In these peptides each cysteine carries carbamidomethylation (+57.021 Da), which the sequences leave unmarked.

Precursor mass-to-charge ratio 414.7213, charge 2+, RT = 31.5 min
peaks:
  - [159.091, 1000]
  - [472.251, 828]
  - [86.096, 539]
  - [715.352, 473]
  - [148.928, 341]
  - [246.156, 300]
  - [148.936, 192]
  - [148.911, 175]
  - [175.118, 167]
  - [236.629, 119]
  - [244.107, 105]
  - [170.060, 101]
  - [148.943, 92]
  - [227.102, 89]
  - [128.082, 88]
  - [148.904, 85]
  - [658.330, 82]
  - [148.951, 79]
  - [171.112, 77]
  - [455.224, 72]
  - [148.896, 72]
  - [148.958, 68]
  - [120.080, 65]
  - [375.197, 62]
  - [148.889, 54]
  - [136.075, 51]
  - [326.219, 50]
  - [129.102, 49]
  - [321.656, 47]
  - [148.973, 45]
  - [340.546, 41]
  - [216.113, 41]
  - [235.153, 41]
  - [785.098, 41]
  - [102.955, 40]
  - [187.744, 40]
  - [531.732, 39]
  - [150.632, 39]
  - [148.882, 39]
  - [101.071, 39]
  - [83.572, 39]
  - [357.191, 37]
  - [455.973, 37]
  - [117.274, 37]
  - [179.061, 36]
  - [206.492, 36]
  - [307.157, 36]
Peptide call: IGWPEAR (prob. 99%)
PTMs: none; Elemental formula: C38H57N11O10; Theoretical neutral mass: 827.4290 Da; Error: -1.1 ppm; Explained intensity: 64%; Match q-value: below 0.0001; Observed mass: 827.428 Da; Stretches of unproven order: none
Matched peaks: 86.096 Imm-L/I | 159.091 Imm-W | 171.112 b2 | 175.118 y1 | 216.113 int(GW-CO) | 227.102 int(PE) | 236.629 y4^2 | 244.107 int(GW) | 246.156 y2 | 357.191 b3 | 375.197 y3 | 455.224 y4-NH3 | 472.251 y4 | 658.330 y5 | 715.352 y6

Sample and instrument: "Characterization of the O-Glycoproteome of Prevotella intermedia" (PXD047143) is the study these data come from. Organism(s): Prevotella intermedia ATCC 25611 = DSM 20706. Experimental condition: strain: ATCC 25611. The protease here was trypsin. The instrument was Orbitrap Fusion Lumos.